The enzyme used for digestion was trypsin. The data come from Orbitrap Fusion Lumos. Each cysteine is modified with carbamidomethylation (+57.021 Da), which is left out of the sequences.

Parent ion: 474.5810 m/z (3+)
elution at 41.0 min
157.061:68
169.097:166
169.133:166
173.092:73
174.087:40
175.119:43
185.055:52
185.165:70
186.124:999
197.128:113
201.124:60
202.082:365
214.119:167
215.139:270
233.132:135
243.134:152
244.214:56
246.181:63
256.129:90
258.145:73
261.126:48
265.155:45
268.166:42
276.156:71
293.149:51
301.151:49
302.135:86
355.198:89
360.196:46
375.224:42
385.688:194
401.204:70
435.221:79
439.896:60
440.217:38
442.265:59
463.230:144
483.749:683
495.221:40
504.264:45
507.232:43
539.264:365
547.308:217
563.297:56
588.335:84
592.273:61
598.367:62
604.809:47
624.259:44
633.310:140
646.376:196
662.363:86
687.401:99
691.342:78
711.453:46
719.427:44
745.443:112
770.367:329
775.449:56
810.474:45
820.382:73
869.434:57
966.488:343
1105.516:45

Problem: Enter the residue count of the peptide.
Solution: Residue count: 12.

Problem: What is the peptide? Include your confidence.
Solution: NVLEPVHEEVEK
Reliability: 0.99
Could also be: none close

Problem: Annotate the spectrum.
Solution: 169.133: int PV-CO, 186.124: a2, 197.128: int PV, 214.119: b2, 215.139: int LE-CO, 243.134: int LE, 258.145: y2-H2O, 276.156: y2, 375.224: y3, 385.688: y6++, 435.221: y7++, 463.230: int EPVH, 483.749: y8++, 495.221: int VHEE, 504.264: y4, 539.264: y9-H2O++, 592.273: int PVHEE, 604.809: y10++, 633.310: y5, 691.342: int PVHEEV, 770.367: y6, 869.434: y7, 966.488: y8
Further peaks fit a co-eluting peptide: SNVVSDVVK (2+), giving 202.082: b2, 246.181: y2, 301.151: b3, 547.308: y5, 646.376: y6, 745.443: y7